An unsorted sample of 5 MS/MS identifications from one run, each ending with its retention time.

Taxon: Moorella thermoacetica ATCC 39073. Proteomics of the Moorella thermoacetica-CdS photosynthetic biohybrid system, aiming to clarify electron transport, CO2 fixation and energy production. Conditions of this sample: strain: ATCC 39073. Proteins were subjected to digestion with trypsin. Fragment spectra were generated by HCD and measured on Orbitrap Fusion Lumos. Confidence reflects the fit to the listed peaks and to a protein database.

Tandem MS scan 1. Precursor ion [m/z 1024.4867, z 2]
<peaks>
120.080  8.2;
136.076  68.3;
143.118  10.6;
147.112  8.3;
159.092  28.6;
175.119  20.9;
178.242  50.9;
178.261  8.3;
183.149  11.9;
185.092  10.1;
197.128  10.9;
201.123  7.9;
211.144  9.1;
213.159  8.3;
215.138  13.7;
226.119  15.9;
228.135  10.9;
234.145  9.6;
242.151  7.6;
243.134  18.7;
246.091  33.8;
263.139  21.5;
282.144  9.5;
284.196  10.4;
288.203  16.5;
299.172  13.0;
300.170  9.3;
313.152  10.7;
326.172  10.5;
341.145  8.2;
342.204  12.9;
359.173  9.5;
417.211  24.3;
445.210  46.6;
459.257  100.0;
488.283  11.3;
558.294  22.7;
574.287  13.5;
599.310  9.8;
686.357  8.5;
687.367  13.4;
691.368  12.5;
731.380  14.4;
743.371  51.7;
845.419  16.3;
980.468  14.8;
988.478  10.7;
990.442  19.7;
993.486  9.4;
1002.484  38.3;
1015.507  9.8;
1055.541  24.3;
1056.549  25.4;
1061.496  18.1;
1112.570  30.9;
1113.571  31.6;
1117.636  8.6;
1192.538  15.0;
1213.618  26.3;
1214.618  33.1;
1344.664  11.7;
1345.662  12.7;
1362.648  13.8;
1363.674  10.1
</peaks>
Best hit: (-17.03)-QVAYLQGLMAGMDLDPQSK - 90%
Identified fragments:
<peaks>
120.080  8.2 "?";
136.076  68.3 "imm. Y";
143.118  10.6 "?";
147.112  8.3 "y1";
159.092  28.6 "?";
175.119  20.9 "?";
178.242  50.9 "?";
178.261  8.3 "?";
183.149  11.9 "?";
185.092  10.1 "?";
197.128  10.9 "?";
201.123  7.9 "?";
211.144  9.1 "?";
213.159  8.3 "?";
215.138  13.7 "?";
226.119  15.9 "?";
228.135  10.9 "?";
234.145  9.6 "y2";
242.151  7.6 "?";
243.134  18.7 "?";
246.091  33.8 "?";
263.139  21.5 "?";
282.144  9.5 "b3";
284.196  10.4 "?";
288.203  16.5 "?";
299.172  13.0 "internal LQG";
300.170  9.3 "?";
313.152  10.7 "internal PQS";
326.172  10.5 "internal LDP";
341.145  8.2 "internal DPQ";
342.204  12.9 "?";
359.173  9.5 "?";
417.211  24.3 "a4";
445.210  46.6 "b4";
459.257  100.0 "y4";
488.283  11.3 "?";
558.294  22.7 "b5";
574.287  13.5 "y5";
599.310  9.8 "?";
686.357  8.5 "b6";
687.367  13.4 "y6";
691.368  12.5 "?";
731.380  14.4 "?";
743.371  51.7 "b7";
845.419  16.3 "?";
980.468  14.8 "?";
988.478  10.7 "?";
990.442  19.7 "y9";
993.486  9.4 "?";
1002.484  38.3 "?";
1015.507  9.8 "parent-H2O++";
1055.541  24.3 "?";
1056.549  25.4 "?";
1061.496  18.1 "y10";
1112.570  30.9 "?";
1113.571  31.6 "?";
1117.636  8.6 "?";
1192.538  15.0 "y11";
1213.618  26.3 "?";
1214.618  33.1 "?";
1344.664  11.7 "?";
1345.662  12.7 "?";
1362.648  13.8 "y13";
1363.674  10.1 "?"
</peaks>
tR = 108.1 min

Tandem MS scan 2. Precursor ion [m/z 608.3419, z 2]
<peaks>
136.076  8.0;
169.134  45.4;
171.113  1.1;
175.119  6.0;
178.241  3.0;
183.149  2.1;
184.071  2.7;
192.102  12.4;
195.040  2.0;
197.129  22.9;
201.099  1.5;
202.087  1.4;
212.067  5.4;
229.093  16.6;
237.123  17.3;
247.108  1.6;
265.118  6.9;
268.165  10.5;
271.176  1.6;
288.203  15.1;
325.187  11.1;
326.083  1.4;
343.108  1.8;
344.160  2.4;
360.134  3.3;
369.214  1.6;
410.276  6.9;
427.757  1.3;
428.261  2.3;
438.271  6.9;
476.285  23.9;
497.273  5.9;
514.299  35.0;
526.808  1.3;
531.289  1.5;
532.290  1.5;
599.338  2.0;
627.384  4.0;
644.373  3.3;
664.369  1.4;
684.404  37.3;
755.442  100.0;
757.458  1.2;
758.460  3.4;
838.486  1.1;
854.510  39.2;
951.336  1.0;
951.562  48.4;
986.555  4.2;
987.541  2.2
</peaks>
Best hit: YTPVAGIPELR - 99%
Identified fragments:
<peaks>
136.076  8.0 "imm. Y";
169.134  45.4 "internal PV-CO";
171.113  1.1 "internal VA";
175.119  6.0 "y1";
178.241  3.0 "?";
183.149  2.1 "?";
184.071  2.7 "?";
192.102  12.4 "?";
195.040  2.0 "?";
197.129  22.9 "internal PV";
201.099  1.5 "?";
202.087  1.4 "?";
212.067  5.4 "?";
229.093  16.6 "?";
237.123  17.3 "a2";
247.108  1.6 "b2-H2O";
265.118  6.9 "b2";
268.165  10.5 "internal PVA";
271.176  1.6 "y2-NH3";
288.203  15.1 "y2";
325.187  11.1 "internal PVAG";
326.083  1.4 "?";
343.108  1.8 "?";
344.160  2.4 "b3-H2O";
360.134  3.3 "?";
369.214  1.6 "internal TPVA";
410.276  6.9 "?";
427.757  1.3 "y8++";
428.261  2.3 "?";
438.271  6.9 "internal PVAGI";
476.285  23.9 "y9++";
497.273  5.9 "y4-NH3";
514.299  35.0 "y4";
526.808  1.3 "y10++";
531.289  1.5 "?";
532.290  1.5 "?";
599.338  2.0 "parent-H2O++";
627.384  4.0 "y5";
644.373  3.3 "?";
664.369  1.4 "?";
684.404  37.3 "y6";
755.442  100.0 "y7";
757.458  1.2 "?";
758.460  3.4 "?";
838.486  1.1 "?";
854.510  39.2 "y8";
951.336  1.0 "?";
951.562  48.4 "y9";
986.555  4.2 "?";
987.541  2.2 "?"
</peaks>
Likely also present: NNMPILNEIR (2+), giving b2 (229.09), b3 (360.13), y4 (531.29), y5 (644.37), y6 (757.46)
tR = 66.5 min

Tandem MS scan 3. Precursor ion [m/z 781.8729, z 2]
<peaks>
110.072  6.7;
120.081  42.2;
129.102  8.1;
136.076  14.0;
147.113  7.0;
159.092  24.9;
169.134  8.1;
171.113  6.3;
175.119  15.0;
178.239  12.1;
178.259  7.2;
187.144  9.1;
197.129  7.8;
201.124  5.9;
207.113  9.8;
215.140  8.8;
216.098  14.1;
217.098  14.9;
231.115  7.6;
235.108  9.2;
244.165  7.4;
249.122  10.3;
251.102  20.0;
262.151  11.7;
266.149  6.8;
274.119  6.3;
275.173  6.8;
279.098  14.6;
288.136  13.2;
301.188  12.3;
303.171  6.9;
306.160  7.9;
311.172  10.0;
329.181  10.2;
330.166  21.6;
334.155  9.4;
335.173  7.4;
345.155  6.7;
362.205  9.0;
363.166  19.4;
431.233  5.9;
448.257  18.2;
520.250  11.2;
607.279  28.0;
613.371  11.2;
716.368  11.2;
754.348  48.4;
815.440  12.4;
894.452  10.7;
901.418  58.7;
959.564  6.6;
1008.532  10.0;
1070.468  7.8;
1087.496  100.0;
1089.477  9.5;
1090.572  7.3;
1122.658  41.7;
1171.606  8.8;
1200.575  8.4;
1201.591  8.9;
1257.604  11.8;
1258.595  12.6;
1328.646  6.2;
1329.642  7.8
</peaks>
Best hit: FSAGIWFFSGSNSR - 99%
Identified fragments:
<peaks>
110.072  6.7 "?";
120.081  42.2 "imm. F";
129.102  8.1 "?";
136.076  14.0 "?";
147.113  7.0 "?";
159.092  24.9 "imm. W";
169.134  8.1 "?";
171.113  6.3 "internal GI";
175.119  15.0 "y1";
178.239  12.1 "?";
178.259  7.2 "?";
187.144  9.1 "?";
197.129  7.8 "?";
201.124  5.9 "?";
207.113  9.8 "a2";
215.140  8.8 "?";
216.098  14.1 "internal SAG";
217.098  14.9 "b2-H2O";
231.115  7.6 "?";
235.108  9.2 "b2";
244.165  7.4 "?";
249.122  10.3 "?";
251.102  20.0 "?";
262.151  11.7 "y2";
266.149  6.8 "?";
274.119  6.3 "?";
275.173  6.8 "?";
279.098  14.6 "?";
288.136  13.2 "b3-H2O";
301.188  12.3 "?";
303.171  6.9 "?";
306.160  7.9 "internal WF-CO";
311.172  10.0 "?";
329.181  10.2 "internal SAGI";
330.166  21.6 "?";
334.155  9.4 "internal WF";
335.173  7.4 "a4";
345.155  6.7 "b4-H2O";
362.205  9.0 "?";
363.166  19.4 "b4";
431.233  5.9 "?";
448.257  18.2 "?";
520.250  11.2 "y5";
607.279  28.0 "y6";
613.371  11.2 "?";
716.368  11.2 "?";
754.348  48.4 "y7";
815.440  12.4 "?";
894.452  10.7 "?";
901.418  58.7 "y8";
959.564  6.6 "?";
1008.532  10.0 "?";
1070.468  7.8 "y9-NH3";
1087.496  100.0 "y9";
1089.477  9.5 "?";
1090.572  7.3 "?";
1122.658  41.7 "?";
1171.606  8.8 "?";
1200.575  8.4 "y10";
1201.591  8.9 "?";
1257.604  11.8 "y11";
1258.595  12.6 "?";
1328.646  6.2 "y12";
1329.642  7.8 "y12 iso1"
</peaks>
tR = 104.8 min

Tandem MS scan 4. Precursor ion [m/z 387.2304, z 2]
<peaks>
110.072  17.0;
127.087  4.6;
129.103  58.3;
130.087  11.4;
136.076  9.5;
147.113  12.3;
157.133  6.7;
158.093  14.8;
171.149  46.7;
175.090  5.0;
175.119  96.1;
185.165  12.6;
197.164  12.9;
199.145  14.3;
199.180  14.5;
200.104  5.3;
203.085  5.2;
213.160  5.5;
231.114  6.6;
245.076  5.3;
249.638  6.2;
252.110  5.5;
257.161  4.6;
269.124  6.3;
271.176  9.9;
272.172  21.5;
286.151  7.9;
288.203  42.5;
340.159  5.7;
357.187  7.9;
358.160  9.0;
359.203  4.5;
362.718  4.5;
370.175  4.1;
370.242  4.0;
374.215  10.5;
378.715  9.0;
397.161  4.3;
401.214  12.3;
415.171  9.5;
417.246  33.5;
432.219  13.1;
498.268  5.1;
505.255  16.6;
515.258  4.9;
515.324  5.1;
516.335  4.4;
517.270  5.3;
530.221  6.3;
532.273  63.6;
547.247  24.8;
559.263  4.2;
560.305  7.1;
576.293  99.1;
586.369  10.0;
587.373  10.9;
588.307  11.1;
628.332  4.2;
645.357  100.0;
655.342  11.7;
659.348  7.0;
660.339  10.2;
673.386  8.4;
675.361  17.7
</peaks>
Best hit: KIQAEGK - 95%
Identified fragments:
<peaks>
110.072  17.0 "?";
127.087  4.6 "?";
129.103  58.3 "y1-H2O";
130.087  11.4 "y1-NH3";
136.076  9.5 "?";
147.113  12.3 "y1";
157.133  6.7 "?";
158.093  14.8 "?";
171.149  46.7 "?";
175.090  5.0 "?";
175.119  96.1 "?";
185.165  12.6 "?";
197.164  12.9 "?";
199.145  14.3 "?";
199.180  14.5 "?";
200.104  5.3 "?";
203.085  5.2 "?";
213.160  5.5 "?";
231.114  6.6 "?";
245.076  5.3 "?";
249.638  6.2 "?";
252.110  5.5 "?";
257.161  4.6 "?";
269.124  6.3 "?";
271.176  9.9 "?";
272.172  21.5 "?";
286.151  7.9 "?";
288.203  42.5 "?";
340.159  5.7 "?";
357.187  7.9 "?";
358.160  9.0 "?";
359.203  4.5 "?";
362.718  4.5 "?";
370.175  4.1 "?";
370.242  4.0 "b3";
374.215  10.5 "?";
378.715  9.0 "parent-NH3++";
397.161  4.3 "?";
401.214  12.3 "?";
415.171  9.5 "?";
417.246  33.5 "?";
432.219  13.1 "?";
498.268  5.1 "?";
505.255  16.6 "?";
515.258  4.9 "?";
515.324  5.1 "?";
516.335  4.4 "?";
517.270  5.3 "?";
530.221  6.3 "?";
532.273  63.6 "y5";
547.247  24.8 "?";
559.263  4.2 "?";
560.305  7.1 "?";
576.293  99.1 "?";
586.369  10.0 "?";
587.373  10.9 "?";
588.307  11.1 "?";
628.332  4.2 "y6-NH3";
645.357  100.0 "y6";
655.342  11.7 "?";
659.348  7.0 "?";
660.339  10.2 "?";
673.386  8.4 "?";
675.361  17.7 "?"
</peaks>
Likely also present: VVAMAQR (2+), giving y1 (175.12), b2 (199.15), y3 (374.22), y4 (505.26), y5 (576.29), y6 (675.36)
tR = 12.8 min

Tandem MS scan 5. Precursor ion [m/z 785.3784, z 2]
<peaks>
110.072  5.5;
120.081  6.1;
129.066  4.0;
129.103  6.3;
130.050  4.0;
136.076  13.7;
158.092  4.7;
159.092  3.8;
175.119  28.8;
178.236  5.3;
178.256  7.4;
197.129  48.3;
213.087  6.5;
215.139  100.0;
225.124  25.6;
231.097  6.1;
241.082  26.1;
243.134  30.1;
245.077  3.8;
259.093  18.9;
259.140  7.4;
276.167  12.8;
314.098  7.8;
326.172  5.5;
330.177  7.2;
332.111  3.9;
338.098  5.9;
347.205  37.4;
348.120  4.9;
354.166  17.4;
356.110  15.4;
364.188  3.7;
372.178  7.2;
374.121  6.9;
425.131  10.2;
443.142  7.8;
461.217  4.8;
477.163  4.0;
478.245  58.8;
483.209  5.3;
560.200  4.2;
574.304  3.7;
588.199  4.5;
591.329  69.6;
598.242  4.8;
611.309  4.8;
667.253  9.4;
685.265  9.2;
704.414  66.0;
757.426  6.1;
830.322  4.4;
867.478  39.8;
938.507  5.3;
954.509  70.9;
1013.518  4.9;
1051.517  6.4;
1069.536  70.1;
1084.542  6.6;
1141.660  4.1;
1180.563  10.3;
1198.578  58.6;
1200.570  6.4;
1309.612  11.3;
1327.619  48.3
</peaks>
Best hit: ELEEDSYLLMATR - 99%
Identified fragments:
<peaks>
110.072  5.5 "?";
120.081  6.1 "?";
129.066  4.0 "?";
129.103  6.3 "?";
130.050  4.0 "?";
136.076  13.7 "imm. Y";
158.092  4.7 "y1-NH3";
159.092  3.8 "?";
175.119  28.8 "y1";
178.236  5.3 "?";
178.256  7.4 "?";
197.129  48.3 "?";
213.087  6.5 "?";
215.139  100.0 "a2";
225.124  25.6 "b2-H2O";
231.097  6.1 "internal EE-CO";
241.082  26.1 "internal EE-H2O";
243.134  30.1 "b2";
245.077  3.8 "internal ED";
259.093  18.9 "internal EE";
259.140  7.4 "y2-NH3";
276.167  12.8 "y2";
314.098  7.8 "internal EDS-H2O";
326.172  5.5 "?";
330.177  7.2 "y3-NH3";
332.111  3.9 "internal EDS";
338.098  5.9 "?";
347.205  37.4 "y3";
348.120  4.9 "?";
354.166  17.4 "b3-H2O";
356.110  15.4 "internal EED-H2O";
364.188  3.7 "internal SYL";
372.178  7.2 "b3";
374.121  6.9 "internal EED";
425.131  10.2 "?";
443.142  7.8 "?";
461.217  4.8 "y4-NH3";
477.163  4.0 "?";
478.245  58.8 "y4";
483.209  5.3 "b4-H2O";
560.200  4.2 "?";
574.304  3.7 "y5-NH3";
588.199  4.5 "?";
591.329  69.6 "y5";
598.242  4.8 "b5-H2O";
611.309  4.8 "?";
667.253  9.4 "?";
685.265  9.2 "b6-H2O";
704.414  66.0 "y6";
757.426  6.1 "?";
830.322  4.4 "?";
867.478  39.8 "y7";
938.507  5.3 "?";
954.509  70.9 "y8";
1013.518  4.9 "?";
1051.517  6.4 "y9-H2O";
1069.536  70.1 "y9";
1084.542  6.6 "?";
1141.660  4.1 "?";
1180.563  10.3 "y10-H2O";
1198.578  58.6 "y10";
1200.570  6.4 "?";
1309.612  11.3 "y11-H2O";
1327.619  48.3 "y11"
</peaks>
tR = 83.9 min